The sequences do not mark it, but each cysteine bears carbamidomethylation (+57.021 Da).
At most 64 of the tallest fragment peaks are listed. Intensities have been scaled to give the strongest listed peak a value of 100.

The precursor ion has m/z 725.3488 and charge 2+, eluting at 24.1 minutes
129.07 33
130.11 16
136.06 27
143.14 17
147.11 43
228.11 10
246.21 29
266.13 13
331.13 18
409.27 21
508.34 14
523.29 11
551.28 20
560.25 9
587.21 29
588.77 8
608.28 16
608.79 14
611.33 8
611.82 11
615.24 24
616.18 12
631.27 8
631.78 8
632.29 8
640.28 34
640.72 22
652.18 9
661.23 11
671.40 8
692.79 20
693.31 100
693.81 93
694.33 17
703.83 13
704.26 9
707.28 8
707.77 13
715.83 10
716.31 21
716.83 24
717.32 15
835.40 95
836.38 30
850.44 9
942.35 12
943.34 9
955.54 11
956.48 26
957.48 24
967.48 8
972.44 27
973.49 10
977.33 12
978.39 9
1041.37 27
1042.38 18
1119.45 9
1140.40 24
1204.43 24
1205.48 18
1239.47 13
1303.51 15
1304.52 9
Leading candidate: GICM(ox)HPTEVYVK
Probability correct: 99%
PTMs: oxidation on M4; Chemical formula: C63H100N16O19S2; Monoisotopic mass: 1448.6792 Da; Intensity explained: 49%; Bonds covered: 8 of 11
Peaks accounted for: y7 (835.40) | y1 (147.11) | y10^2+ (640.28) | y1-18 (129.07) | y7 isotope (836.38) | a5 (587.21) | y2 (246.21) | b9 (1041.37) | Imm-Y (136.06) | y8 (972.44) | b10 (1204.43) | b5 (615.24) | precursor-18^2+ (716.31) | y3 (409.27) | b3 (331.13) | b9 isotope (1042.38) | b10 isotope (1205.48) | a2 (143.14) | b11 (1303.51) | y4 (508.34) | b5 isotope (616.18) | b8 (942.35) | y8 isotope (973.49) | y2-18 (228.11) | b11 isotope (1304.52) | y9 (1119.45) | y9^2+ (560.25)

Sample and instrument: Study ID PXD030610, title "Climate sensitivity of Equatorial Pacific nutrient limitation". Sample details: organism: marine plankton community; material: filtered near-surface seawater particles. Enzyme: trypsin. Data were collected with HCD fragmentation on Orbitrap Fusion. Fragment masses are of low resolution, good to about 0.5 m/z.